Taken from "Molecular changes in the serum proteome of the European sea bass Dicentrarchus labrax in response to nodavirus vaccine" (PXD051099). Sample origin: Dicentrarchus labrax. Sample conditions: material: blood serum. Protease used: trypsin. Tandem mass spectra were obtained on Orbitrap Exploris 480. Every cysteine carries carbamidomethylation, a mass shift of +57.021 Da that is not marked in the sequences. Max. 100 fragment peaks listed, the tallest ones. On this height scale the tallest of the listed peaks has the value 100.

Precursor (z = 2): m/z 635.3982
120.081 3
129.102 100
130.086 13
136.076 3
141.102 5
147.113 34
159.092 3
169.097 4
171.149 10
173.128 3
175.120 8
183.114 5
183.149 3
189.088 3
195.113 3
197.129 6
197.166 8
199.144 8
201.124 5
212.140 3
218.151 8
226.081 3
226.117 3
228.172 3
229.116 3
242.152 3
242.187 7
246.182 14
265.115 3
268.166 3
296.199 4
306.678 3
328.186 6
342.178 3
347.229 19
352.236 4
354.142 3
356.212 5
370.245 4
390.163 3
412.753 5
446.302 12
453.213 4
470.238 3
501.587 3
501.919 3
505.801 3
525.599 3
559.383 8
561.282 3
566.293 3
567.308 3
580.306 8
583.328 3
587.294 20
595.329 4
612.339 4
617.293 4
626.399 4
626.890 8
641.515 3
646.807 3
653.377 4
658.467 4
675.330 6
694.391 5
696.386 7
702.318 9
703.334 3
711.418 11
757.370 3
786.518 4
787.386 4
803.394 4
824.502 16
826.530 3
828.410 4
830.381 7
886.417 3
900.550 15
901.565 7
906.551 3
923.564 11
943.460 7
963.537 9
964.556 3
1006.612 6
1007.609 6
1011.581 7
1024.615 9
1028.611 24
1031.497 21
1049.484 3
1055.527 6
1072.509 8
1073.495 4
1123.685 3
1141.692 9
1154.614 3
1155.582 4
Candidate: KIQNQVIVTVK
Estimated confidence: near certain, 99%
Runners-up: none
Modifications: none
Error: +0.2 ppm
Intensity explained: 55%
Bonds covered: 10 of 10
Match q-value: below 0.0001
From protein: Vitellogenin domain-containing protein (pum2, A0A8C4GTF6)
Residues: 3107-3117
Observed mass: 1268.782 Da
Peak assignments: 129.102 is y1-H2O | 130.086 is y1-NH3 | 147.113 is y1 | 228.172 is y2-H2O | 242.187 is b2 | 246.182 is y2 | 306.678 is b5++ | 342.178 is int NQV | 347.229 is y3 | 352.236 is b3-H2O | 356.212 is b6++ | 370.245 is b3 | 412.753 is b7++ | 446.302 is y4 | 470.238 is int QNQV | 505.801 is y9-H2O++ | 559.383 is y5 | 595.329 is b5-NH3 | 612.339 is b5 | 626.399 is prec-H2O++ | 626.890 is prec-NH3++ | 694.391 is b6-NH3 | 711.418 is b6 | 786.518 is y7 | 824.502 is b7 | 900.550 is y8 | 906.551 is b8-NH3 | 923.564 is b8 | 1006.612 is b9-H2O | 1007.609 is b9-H2O M+1 | 1011.581 is y9-NH3 | 1024.615 is b9 | 1028.611 is y9 | 1123.685 is b10 | 1141.692 is y10
Probably co-isolated: VVELQDPNSNR/2 at m/z 635.82, with 175.120 is y1 | 199.144 is b2 | 328.186 is b3 | 587.294 is y5 | 702.318 is y6 | 830.381 is y7 | 943.460 is y8 | 1072.509 is y9